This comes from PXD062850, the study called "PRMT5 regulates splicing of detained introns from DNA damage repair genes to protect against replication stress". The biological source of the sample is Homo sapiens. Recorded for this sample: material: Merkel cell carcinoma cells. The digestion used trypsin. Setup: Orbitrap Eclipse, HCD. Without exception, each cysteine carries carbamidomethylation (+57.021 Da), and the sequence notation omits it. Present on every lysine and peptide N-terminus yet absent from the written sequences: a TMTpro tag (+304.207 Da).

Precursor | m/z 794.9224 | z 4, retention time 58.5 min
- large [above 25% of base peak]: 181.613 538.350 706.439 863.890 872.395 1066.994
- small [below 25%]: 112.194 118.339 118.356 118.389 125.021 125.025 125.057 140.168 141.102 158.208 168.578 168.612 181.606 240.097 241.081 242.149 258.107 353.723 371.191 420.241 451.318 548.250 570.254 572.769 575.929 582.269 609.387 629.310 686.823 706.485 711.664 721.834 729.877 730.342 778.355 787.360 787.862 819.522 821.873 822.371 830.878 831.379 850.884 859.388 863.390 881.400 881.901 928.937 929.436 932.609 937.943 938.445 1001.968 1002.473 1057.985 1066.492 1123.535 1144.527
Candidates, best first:
- N(deam)GPGFHNDIDSNSTIQEILIPASK (prob. 0.98)
Mods: deamidation on N1
Elemental formula: C127[13C]14H224N32[15N]4O46
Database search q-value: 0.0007
Organism: Homo sapiens
Peak labels: 706.439 y4, 872.395 b14-H2O++, 538.350 y2, 258.107 internal QE, 881.901 b14++ 13C, 451.318 y1, 353.723 y4++, 686.823 b10++, 1002.473 b16++ 13C, 822.371 b13-NH3++, 938.445 b15++ 13C, 929.436 b15-NH3++, 881.400 b14++, 609.387 y3, 928.937 b15-H2O++, 629.310 b9++, 572.769 b8++, 778.355 b12-H2O++, 821.873 b13-H2O++, 1001.968 b16++, 371.191 internal IQE, 819.522 y5, 937.943 b15++, 240.097 internal QE-H2O, 730.342 b11++, 242.149 internal IQ, 787.360 b12++, 420.241 b1, 1066.492 b17++, 1057.985 b17-NH3++, 830.878 b13++, 932.609 y6, 1144.527 b8